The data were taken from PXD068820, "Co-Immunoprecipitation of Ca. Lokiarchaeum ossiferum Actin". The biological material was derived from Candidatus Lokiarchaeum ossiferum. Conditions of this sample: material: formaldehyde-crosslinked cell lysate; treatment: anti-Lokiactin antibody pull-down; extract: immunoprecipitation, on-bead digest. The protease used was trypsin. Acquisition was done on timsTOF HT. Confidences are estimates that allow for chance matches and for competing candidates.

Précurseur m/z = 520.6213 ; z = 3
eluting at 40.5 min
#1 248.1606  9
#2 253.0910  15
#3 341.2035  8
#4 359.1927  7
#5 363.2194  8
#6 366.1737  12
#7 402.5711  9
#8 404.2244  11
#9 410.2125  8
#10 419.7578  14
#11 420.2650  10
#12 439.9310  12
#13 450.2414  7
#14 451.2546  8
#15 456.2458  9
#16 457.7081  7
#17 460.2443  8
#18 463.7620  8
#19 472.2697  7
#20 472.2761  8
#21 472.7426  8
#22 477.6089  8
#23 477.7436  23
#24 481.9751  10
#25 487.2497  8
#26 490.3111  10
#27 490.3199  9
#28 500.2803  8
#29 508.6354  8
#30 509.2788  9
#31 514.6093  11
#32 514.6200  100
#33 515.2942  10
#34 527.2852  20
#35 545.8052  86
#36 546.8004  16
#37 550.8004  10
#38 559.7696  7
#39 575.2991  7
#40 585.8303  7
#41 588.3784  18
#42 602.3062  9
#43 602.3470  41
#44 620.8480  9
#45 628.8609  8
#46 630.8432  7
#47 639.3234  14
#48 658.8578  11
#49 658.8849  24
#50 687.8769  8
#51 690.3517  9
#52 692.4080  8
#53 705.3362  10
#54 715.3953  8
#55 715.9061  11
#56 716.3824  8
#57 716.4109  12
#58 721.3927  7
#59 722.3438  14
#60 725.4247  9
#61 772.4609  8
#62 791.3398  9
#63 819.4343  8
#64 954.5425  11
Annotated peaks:
mz,ion
248.1606,y(2)
588.3784,y(5)
725.4247,y(6)
363.2194,y(6)++
419.7578,y(7)++
545.8052,y(9)++
602.3470,y(10)++
658.8849,y(11)++
715.9061,y(12)++
477.6089,y(12)+++
722.3438,b(6)
359.1927,y(3)-NH3
472.2761,y(4)-NH3
477.7436,b(8)-H2O++
527.2852,b(9)-H2O++
514.6200,prec-H2O+++
253.0910,int(HD)
366.1737,int(IHD)
716.4109,y(12)++ 13C
Best hit: ENLIHDIHVLQTK
Reliability: firm
Elemental formula: C69H114N20O21 | Monoisotopic mass: 1558.8467 Da | Error: -3.0 ppm | Explained intensity: 52% | Protein: PAC domain-containing protein (NEF87_002557, A0ABY6HTS4) | Residues: 10-22 | Neutral mass: 1558.842 Da | Residues the ladder does not order: H5-D6, V9-Q11, T12-K13